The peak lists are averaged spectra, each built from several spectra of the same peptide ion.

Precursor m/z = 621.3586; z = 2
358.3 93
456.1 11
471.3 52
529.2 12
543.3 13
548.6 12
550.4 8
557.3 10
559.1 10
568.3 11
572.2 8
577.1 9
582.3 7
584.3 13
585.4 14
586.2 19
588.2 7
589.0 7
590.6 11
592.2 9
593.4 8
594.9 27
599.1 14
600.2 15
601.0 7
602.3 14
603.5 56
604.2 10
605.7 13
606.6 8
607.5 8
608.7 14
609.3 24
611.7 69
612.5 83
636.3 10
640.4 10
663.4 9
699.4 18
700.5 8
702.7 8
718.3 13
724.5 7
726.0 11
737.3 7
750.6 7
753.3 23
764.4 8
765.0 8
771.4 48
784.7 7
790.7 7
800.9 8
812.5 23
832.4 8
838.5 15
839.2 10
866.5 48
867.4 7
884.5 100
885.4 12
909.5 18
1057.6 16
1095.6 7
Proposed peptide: ALSSALDIIPNK, probability 99%
Chemical formula: C55H96N14O18
Monoisotopic mass: 1240.7027 Da
Species: Schizosaccharomyces pombe
Fragment matches:
m/z 358.3: y3
m/z 471.3: y4
m/z 584.3: y5
m/z 699.4: y6
m/z 812.5: y7
m/z 1057.6: y10
m/z 543.3: b6
m/z 771.4: b8
m/z 884.5: b9
m/z 1095.6: b11
m/z 640.4: b7-H2O
m/z 866.5: b9-H2O or y8-NH3
m/z 612.5: p-H2O++
m/z 700.5: y6 iso1
m/z 885.4: b9 iso1

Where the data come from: The sample was taken from Schizosaccharomyces pombe. These are CID spectra. Low-resolution MS/MS; allow 0.5 m/z on fragment masses.